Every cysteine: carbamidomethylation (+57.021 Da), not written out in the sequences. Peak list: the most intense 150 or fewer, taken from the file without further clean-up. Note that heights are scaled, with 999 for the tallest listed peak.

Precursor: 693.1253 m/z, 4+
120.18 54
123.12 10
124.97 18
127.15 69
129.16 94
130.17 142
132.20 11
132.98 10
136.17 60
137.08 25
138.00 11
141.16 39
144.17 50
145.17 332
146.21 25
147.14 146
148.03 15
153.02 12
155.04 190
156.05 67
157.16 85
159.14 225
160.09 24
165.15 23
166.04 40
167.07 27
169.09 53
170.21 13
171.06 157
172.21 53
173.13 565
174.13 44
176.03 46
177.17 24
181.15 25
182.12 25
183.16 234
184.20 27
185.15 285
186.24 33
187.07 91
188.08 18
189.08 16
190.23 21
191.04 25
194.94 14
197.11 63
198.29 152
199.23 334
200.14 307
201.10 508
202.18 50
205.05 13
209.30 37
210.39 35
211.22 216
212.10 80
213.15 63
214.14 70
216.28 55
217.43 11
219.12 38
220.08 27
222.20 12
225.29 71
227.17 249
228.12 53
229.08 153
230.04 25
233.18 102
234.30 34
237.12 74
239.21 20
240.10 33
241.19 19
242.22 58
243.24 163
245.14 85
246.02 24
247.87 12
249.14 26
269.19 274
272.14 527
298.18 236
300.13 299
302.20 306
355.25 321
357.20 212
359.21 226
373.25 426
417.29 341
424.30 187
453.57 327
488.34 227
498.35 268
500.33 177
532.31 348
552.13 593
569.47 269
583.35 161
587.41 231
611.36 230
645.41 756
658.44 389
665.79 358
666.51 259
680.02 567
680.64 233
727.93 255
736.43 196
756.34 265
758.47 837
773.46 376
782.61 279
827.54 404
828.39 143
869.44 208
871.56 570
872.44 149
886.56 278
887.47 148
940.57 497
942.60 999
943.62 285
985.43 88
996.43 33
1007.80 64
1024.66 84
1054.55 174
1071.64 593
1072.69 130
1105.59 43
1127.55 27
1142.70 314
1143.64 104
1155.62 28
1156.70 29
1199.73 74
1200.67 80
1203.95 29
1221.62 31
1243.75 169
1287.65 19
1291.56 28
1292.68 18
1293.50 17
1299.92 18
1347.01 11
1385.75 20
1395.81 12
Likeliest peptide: AQYHAALAHGSNHLVTLVLDAVEALR, 99%
Monoisotopic mass: 2768.4722 Da | Error: -0.0 ppm | Share of listed intensity explained: 25% | Backbone bonds with an ion: 12 of 25 | Protein match: Conserved alanine and leucine rich protein (MSMEI_5939, I7GA12) | Organism: Mycolicibacterium smegmatis | Observed mass: 2768.472 Da | Residues the ladder does not order: A1-H4, A5-N12, T16-L17, A24-R26
Annotation: {"359.21": "y3", "488.34": "y4", "587.41": "y5", "658.44": "y6", "773.46": "y7", "886.56": "y8", "985.43": "y9", "1199.73": "y11", "500.33": "b4", "1221.62": "b12", "611.36": "b12^2", "680.02": "b13^2", "736.43": "b14^2", "942.60": "b18^2", "157.16": "y1-H2O", "569.47": "y5-H2O", "756.34": "y7-NH3", "869.44": "y8-NH3", "183.16": "b2-NH3", "827.54": "b16-H2O^2", "666.51": "b19^3 or y19-H2O^3", "136.17": "Y immonium", "887.47": "y8+i"}

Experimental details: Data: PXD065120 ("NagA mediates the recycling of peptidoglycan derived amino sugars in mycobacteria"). The sample was taken from Mycolicibacterium smegmatis. Sample details: material: whole cells; medium: Middlebrook 7H9; time: mid-exponential phase (OD600 0.8); genotype: nagA deletion mutant. The proteins were cleaved with trypsin. What were the spectra measured on? Orbitrap Fusion. The fragment scans are low resolution (about ±0.5 m/z).